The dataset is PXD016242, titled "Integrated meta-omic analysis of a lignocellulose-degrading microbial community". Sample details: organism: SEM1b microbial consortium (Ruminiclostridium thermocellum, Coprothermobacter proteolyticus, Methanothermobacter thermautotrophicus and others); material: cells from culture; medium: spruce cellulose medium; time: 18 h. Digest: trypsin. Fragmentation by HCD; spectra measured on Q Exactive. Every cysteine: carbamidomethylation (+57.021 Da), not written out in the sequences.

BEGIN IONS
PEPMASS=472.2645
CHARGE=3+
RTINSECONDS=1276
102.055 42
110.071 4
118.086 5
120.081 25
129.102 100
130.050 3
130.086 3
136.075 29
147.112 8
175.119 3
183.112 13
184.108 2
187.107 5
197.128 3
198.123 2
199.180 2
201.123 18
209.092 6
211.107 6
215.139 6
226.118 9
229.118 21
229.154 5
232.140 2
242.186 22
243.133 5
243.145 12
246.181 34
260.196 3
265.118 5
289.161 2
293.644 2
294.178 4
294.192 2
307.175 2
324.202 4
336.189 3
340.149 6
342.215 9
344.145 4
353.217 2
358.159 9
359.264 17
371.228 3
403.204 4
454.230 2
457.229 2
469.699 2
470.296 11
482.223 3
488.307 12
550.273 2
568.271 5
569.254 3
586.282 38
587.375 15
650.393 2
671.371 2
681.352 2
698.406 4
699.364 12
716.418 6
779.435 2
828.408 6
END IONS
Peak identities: y1 (118.086) | y2 (246.181) | y3 (359.264) | y4 (488.307) | y5 (587.375) | y5++ (294.192) | y6 (716.418) | b2 (243.145) | b3 (342.215) | b5 (586.282) | b5++ (293.644) | b6 (699.364) | b7 (828.408) | y2-NH3 (229.154) | y4-H2O (470.296) | y6-H2O (698.406) | b2-NH3 (226.118) | b3-H2O (324.202) | b4-NH3 (454.230) | b5-H2O (568.271) | b5-NH3 (569.254) | b6-H2O (681.352) | a6 (671.371) | int(EDI-H2O) (340.149) | int(VED) (344.145) | int(ELK-H2O) (353.217) | int(EDI) (358.159) | int(ELK) (371.228) | int(VEDI) (457.229) | imm. E (102.055)
Proposed sequence: NKVEDIEVELKV (near certain, 99%)
PTMs: none
Molecular formula: C62H107N15O22
Mass error: +0.1 ppm
Protein: Adenylosuccinate lyase (Cthe_0741, A3DDE7)
Position in protein: 464-475
Residues the ladder does not order: N1-K2, E4-D5